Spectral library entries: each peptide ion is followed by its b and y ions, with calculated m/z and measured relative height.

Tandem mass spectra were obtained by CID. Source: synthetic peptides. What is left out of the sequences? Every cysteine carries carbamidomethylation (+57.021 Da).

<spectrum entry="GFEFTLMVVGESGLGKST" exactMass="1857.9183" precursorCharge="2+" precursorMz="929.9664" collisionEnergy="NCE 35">
<x>334.140 335.193 392.214 418.211 481.208 505.298 517.280 562.320 582.256 639.342 649.352 695.340 763.400 778.394 826.380 835.416 870.437 901.456 925.449 934.484 1024.517 1033.552 1081.539 1164.593 1210.581 1277.677 1297.613 1354.635 1378.725 1467.719 1524.740 1525.793 1652.835 1654.836</x>
<RelativeIntensity>0.02 0.01 0.11 0.02 0.03 0.05 0.03 0.20 0.09 0.04 0.19 0.21 0.17 0.28 0.45 0.78 1.00 0.79 0.01 0.02 0.63 0.20 0.25 0.26 0.22 0.10 0.22 0.07 0.05 0.27 0.11 0.13 0.21 0.01</RelativeIntensity>
<annotation>"b3" "y3" "y4" "y9²⁺" "b4" "y5" "y11²⁺" "y6" "b5" "y13²⁺" "y7" "b6" "y15²⁺" "y8" "b7" "y9" "b17²⁺" "y17²⁺" "b8" "y10" "b9" "y11" "b10" "y12" "b11" "y13" "b12" "b13" "y14" "b14" "b15" "y15" "b16" "y16"</annotation>
</spectrum>

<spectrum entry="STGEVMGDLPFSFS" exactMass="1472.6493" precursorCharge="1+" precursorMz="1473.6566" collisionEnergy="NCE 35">
<x>474.219 487.219 584.271 605.260 662.281 697.356 777.308 812.383 869.404 890.392 987.445 1000.444 1099.513 1134.514 1221.546 1228.555 1285.577 1368.614 1386.625</x>
<RelativeIntensity>0.01 0.01 0.38 0.04 0.02 0.29 0.08 0.01 0.10 0.75 0.03 0.32 0.09 0.31 0.35 0.01 0.10 1.00 0.01</RelativeIntensity>
<annotation>"b5" "y4" "y5" "b6" "b7" "y6" "b8" "y7" "y8" "b9" "b10" "y9" "y10" "b11" "b12" "y11" "y12" "b13" "y13"</annotation>
</spectrum>

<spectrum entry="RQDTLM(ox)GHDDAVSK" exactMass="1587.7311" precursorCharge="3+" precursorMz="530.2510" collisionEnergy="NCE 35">
<x>167.110 202.629 234.145 251.124 260.142 285.167 307.666 333.213 381.184 386.185 400.194 404.250 409.695 414.696 478.224 501.242 519.277 535.738 544.756 593.251 595.280 614.326 628.770 634.304 652.793 678.304 716.822 721.820 761.361 771.363 818.383 828.385 955.441 975.420 1070.468 1088.504 1185.495 1189.552 1256.532 1304.579</x>
<RelativeIntensity>0.01 0.01 0.21 0.02 0.01 0.02 0.01 0.03 0.03 0.23 0.34 0.23 0.01 0.15 0.15 0.18 0.16 0.06 0.03 0.45 0.41 0.44 1.00 0.30 0.03 0.63 0.03 0.28 0.14 0.09 0.10 0.29 0.01 0.05 0.01 0.01 0.01 0.01 0.01 0.01</RelativeIntensity>
<annotation>"y3²⁺" "y4²⁺" "y2" "b4²⁺" "y5²⁺" "b2" "b5²⁺" "y3" "b6²⁺" "y7²⁺" "b3" "y4" "b7²⁺" "y8²⁺" "b8²⁺" "b4" "y5" "b9²⁺" "y10²⁺" "b10²⁺" "y11²⁺" "b5" "b11²⁺" "y6" "y12²⁺" "b12²⁺" "y13²⁺" "b13²⁺" "b6" "y7" "b7" "y8" "b8" "y9" "b9" "y10" "b10" "y11" "b11" "y12"</annotation>
</spectrum>

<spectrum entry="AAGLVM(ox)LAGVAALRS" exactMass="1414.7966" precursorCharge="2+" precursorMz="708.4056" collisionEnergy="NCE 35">
<x>200.103 262.151 313.187 337.203 375.235 412.255 429.264 446.272 502.781 517.309 552.316 559.291 616.378 637.368 655.884 672.375 673.399 743.412 744.436 800.433 857.520 899.502 970.539 1004.556 1041.576 1103.624 1154.660 1216.708 1273.730 1310.761 1344.767</x>
<RelativeIntensity>0.01 0.14 0.09 0.01 0.18 0.18 0.01 0.38 0.02 0.71 0.06 0.11 0.16 0.06 1.00 0.31 0.98 0.46 0.67 0.12 0.29 0.49 0.30 0.59 0.19 0.30 0.21 0.01 0.01 0.01 0.01</RelativeIntensity>
<annotation>"b3" "y2" "b4" "y7²⁺" "y3" "b5" "y9²⁺" "y4" "y10²⁺" "y5" "y11²⁺" "b6" "y6" "y13²⁺" "b14²⁺" "b7" "y7" "b8" "y8" "b9" "y9" "b10" "b11" "y10" "b12" "y11" "b13" "y12" "y13" "b14" "y14"</annotation>
</spectrum>

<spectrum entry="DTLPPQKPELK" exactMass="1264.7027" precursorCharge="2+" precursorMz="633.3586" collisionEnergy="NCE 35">
<x>217.082 260.197 330.166 371.727 389.239 420.253 427.219 439.243 468.779 486.292 503.764 524.271 525.321 560.306 575.845 614.387 652.330 742.446 780.425 839.499 877.478 936.551 1006.520 1049.635 1119.604 1150.683</x>
<RelativeIntensity>0.02 0.09 0.01 0.01 0.01 0.05 0.01 0.01 1.00 0.05 0.01 0.01 0.08 0.01 0.07 0.03 0.01 0.01 0.01 0.13 0.01 0.41 0.15 0.01 0.03 0.01</RelativeIntensity>
<annotation>"b2" "y2" "b3" "y6²⁺" "y3" "y7²⁺" "b4" "b8²⁺" "y8²⁺" "y4" "b9²⁺" "b5" "y9²⁺" "b10²⁺" "y10²⁺" "y5" "b6" "y6" "b7" "y7" "b8" "y8" "b9" "y9" "b10" "y10"</annotation>
</spectrum>

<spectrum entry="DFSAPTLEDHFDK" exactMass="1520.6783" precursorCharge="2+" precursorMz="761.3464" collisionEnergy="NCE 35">
<x>262.140 263.103 350.135 409.208 421.172 452.214 502.738 518.225 546.267 551.264 557.246 586.783 619.272 630.299 661.294 703.833 732.356 790.337 861.399 903.421 976.426 1004.468 1101.521 1113.485 1172.558 1259.590 1260.553 1375.580</x>
<RelativeIntensity>0.01 0.05 0.04 0.03 0.02 0.02 0.01 0.01 0.06 0.32 0.01 0.14 0.01 0.27 0.07 0.23 0.02 0.09 0.02 0.05 0.02 0.05 1.00 0.04 0.07 0.09 0.06 0.04</RelativeIntensity>
<annotation>"y2" "b2" "b3" "y3" "b4" "y7²⁺" "y8²⁺" "b5" "y4" "y9²⁺" "b10²⁺" "y10²⁺" "b6" "y11²⁺" "y5" "y12²⁺" "b7" "y6" "b8" "y7" "b9" "y8" "y9" "b10" "y10" "y11" "b11" "b12"</annotation>
</spectrum>

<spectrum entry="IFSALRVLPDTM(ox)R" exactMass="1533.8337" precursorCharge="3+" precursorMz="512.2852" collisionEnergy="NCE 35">
<x>175.119 212.105 261.160 318.145 322.154 344.711 348.192 374.687 394.245 423.202 424.221 450.787 499.313 532.313 538.229 558.813 594.332 607.351 635.282 637.848 680.868 688.414 711.382 748.366 787.482 847.434 900.567 997.619 1003.535</x>
<RelativeIntensity>0.01 0.01 0.13 0.12 0.01 0.01 0.01 0.02 0.04 0.03 0.01 0.14 0.01 0.01 0.01 0.05 0.02 0.01 0.34 1.00 0.01 0.01 0.14 0.01 0.05 0.01 0.03 0.01 0.01</RelativeIntensity>
<annotation>"y1" "y3²⁺" "b2" "y5²⁺" "y2" "b6²⁺" "b3" "y6²⁺" "b7²⁺" "y3" "y7²⁺" "b8²⁺" "b9²⁺" "b5" "y4" "y9²⁺" "y10²⁺" "b11²⁺" "y5" "y11²⁺" "b12²⁺" "b6" "y12²⁺" "y6" "b7" "y7" "b8" "b9" "y8"</annotation>
</spectrum>

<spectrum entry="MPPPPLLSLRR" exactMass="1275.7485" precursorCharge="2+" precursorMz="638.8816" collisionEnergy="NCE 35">
<x>229.101 326.153 331.220 379.256 423.206 427.782 444.304 476.309 520.259 524.835 531.336 573.361 633.343 644.420 746.427 757.504 833.459 854.557 946.543 951.610 1048.663 1102.644 1145.715</x>
<RelativeIntensity>0.02 0.06 0.01 0.01 0.01 0.03 0.01 0.15 0.01 1.00 0.02 0.50 0.01 0.01 0.01 0.01 0.01 0.06 0.01 0.19 0.29 0.09 0.01</RelativeIntensity>
<annotation>"b2" "b3" "y2" "y6²⁺" "b4" "y7²⁺" "y3" "y8²⁺" "b5" "y9²⁺" "y4" "y10²⁺" "b6" "y5" "b7" "y6" "b8" "y7" "b9" "y8" "y9" "b10" "y10"</annotation>
</spectrum>